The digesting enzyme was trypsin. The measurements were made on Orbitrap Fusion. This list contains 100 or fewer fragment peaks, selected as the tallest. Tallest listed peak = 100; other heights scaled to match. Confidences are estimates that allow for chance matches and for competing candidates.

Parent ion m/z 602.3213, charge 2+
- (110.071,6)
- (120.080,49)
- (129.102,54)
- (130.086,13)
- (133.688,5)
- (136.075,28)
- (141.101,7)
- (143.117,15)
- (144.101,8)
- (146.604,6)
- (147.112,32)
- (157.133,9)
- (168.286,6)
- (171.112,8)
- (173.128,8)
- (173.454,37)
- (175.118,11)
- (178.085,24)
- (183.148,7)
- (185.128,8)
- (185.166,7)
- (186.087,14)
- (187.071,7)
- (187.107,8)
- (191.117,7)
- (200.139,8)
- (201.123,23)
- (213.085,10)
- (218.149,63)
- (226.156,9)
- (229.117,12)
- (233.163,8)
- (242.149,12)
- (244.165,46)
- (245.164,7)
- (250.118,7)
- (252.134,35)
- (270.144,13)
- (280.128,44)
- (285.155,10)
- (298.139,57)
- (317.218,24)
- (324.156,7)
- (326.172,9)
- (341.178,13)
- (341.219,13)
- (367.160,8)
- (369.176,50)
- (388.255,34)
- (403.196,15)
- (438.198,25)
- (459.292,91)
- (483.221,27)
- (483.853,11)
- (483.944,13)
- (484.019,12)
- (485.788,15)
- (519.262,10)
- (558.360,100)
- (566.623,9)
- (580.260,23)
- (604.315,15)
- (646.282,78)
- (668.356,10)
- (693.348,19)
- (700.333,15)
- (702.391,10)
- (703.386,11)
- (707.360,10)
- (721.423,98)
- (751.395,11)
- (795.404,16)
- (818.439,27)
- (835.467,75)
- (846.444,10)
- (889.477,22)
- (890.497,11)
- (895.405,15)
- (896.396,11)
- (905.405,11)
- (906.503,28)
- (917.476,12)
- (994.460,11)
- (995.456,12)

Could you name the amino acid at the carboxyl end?
Lysine, written K.

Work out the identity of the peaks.
147.112 [y1 +K] | 218.149 [y2 +A] | 317.218 [y3 +V] | 388.255 [y4 +A] | 459.292 [y5 +A] | 558.360 [y6 +V] | 721.423 [y7 +Y] | 835.467 [y8 +N] | 906.503 [y9 +A] | 298.139 [b3 +(pyro)-QSV] | 369.176 [b4 +A] | 483.221 [b5 +N] | 646.282 [b6 +Y] | 129.102 [y1-H2O] | 130.086 [y1-NH3] | 200.139 [y2-H2O] | 201.123 [y2-NH3] | 818.439 [y8-NH3] | 889.477 [y9-NH3] | 280.128 [b3-H2O] | 270.144 [a3] | 143.117 [internal VA-CO] | 171.112 [internal VA] | 186.087 [internal AN] | 187.107 [internal SV] | 242.149 [internal VAA] | 285.155 [internal VAN] | 341.219 [internal VAAV] | 136.075 [imm(Y)]

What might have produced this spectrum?
(pyro)-QSVANYVAAVAK - near certain

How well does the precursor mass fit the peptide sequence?
We calculate m/z 602.3220, so the error is -1.2 ppm.

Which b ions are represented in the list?
b3, b4, b5 and b6.

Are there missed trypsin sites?
Count: 0.

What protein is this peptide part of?
Elongation factor Ts (tsf, C0D9G5, [Clostridium] asparagiforme), residues 263 to 274.